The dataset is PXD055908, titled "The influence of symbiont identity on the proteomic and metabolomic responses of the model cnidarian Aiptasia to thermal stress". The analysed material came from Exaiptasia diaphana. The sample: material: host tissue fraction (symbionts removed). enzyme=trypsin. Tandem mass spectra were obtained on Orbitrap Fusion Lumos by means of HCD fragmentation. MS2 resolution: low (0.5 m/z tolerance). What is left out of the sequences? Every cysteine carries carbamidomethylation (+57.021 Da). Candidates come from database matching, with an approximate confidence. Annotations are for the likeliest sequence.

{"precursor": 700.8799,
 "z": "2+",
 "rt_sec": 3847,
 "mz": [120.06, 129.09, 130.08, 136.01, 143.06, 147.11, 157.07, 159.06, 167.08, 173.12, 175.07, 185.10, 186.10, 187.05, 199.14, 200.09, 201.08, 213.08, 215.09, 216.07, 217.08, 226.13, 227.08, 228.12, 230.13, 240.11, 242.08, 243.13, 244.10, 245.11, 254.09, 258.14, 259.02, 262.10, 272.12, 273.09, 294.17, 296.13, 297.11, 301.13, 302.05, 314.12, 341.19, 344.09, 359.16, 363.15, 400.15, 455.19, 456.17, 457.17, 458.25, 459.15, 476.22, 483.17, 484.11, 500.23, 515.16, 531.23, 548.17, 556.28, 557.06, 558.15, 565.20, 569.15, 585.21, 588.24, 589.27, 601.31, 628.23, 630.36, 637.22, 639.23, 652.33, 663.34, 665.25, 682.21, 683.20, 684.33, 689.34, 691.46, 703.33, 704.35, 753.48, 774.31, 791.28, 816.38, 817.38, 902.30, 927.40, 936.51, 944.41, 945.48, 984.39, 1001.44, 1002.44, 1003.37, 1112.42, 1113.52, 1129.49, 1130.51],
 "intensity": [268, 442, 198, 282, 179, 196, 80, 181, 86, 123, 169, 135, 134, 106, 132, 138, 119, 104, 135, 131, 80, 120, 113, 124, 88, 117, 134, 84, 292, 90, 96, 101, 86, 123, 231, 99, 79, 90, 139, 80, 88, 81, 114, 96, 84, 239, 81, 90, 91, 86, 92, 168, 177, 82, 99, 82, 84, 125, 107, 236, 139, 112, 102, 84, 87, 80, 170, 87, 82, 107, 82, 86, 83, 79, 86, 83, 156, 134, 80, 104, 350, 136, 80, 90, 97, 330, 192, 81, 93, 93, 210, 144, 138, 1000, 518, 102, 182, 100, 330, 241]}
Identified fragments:
y1	175.07
y2	262.10
y3	363.15
y4	476.22
y5	589.27
y6	703.33
y7	816.38
y8	944.41
y9	1001.44
y10	1129.49
b2	173.12
b3	272.12
b4	400.15
b5	457.17
b6	585.21
y1-H2O	157.07
y4-NH3	459.15
y8-NH3	927.40
b3-H2O	254.09
a3 or y2-H2O	244.10
y6 M+1	704.35
y7 M+1	817.38
y8 M+1	945.48
y9 M+1	1002.44
y10 M+1	1130.51
Shortlist: {"DGVQGQLNLLTSR": "high"}
Modified residues: none
Formula: C58H101N19O21
Calculated mass: 1399.7419 Da
Precursor error: +2.4 ppm
Share of listed intensity explained: 39%
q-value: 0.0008
Residues whose order the peaks leave open: D1-G2